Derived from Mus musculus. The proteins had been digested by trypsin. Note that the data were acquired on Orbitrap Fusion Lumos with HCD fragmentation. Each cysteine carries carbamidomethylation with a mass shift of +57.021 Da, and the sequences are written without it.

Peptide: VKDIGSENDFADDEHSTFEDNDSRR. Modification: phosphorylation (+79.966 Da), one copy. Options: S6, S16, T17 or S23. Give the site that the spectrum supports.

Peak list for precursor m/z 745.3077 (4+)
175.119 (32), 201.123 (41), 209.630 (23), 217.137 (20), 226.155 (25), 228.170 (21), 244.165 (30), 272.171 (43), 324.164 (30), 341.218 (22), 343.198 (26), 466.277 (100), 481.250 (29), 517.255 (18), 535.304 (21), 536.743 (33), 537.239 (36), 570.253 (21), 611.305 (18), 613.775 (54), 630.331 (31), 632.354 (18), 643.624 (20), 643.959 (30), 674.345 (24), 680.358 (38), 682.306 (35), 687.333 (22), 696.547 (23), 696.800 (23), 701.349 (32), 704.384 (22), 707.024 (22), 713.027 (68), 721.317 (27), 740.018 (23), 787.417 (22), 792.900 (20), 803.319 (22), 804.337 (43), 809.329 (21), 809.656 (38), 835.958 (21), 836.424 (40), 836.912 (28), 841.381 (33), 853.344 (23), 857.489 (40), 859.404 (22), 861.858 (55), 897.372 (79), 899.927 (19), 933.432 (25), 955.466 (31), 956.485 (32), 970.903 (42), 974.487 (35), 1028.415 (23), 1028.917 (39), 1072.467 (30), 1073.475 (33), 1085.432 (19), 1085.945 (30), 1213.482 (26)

Modification site S6, peptide VKDIGS(ph)ENDFADDEHSTFEDNDSRR. Take y10++ at 613.775, y14++ at 861.858 and y15++ at 897.372: this evidence fits S6 and not S16. There is a fit between y10++ at 613.775, y14++ at 861.858 and y15++ at 897.372 and S6, and none between y10++ at 613.775, y14++ at 861.858 and y15++ at 897.372 and T17. Placement on S6 fits y10++ at 613.775, y14++ at 861.858 and y15++ at 897.372; placement on S23 does not.

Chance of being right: 0.99
Peaks accounted for:
ion	m/z
y15++	897.372
y14++	861.858
y10++	613.775
y13++	804.337
y16++	970.903
y17++ 13C	1028.917
y11++	682.306
y1+	175.119
y5++	324.164
b3+	343.198
y14-NH3++	853.344
y17++	1028.415
y3++	209.630
b2+	228.170
y9++	570.253
b7+	809.329
y18++	1085.432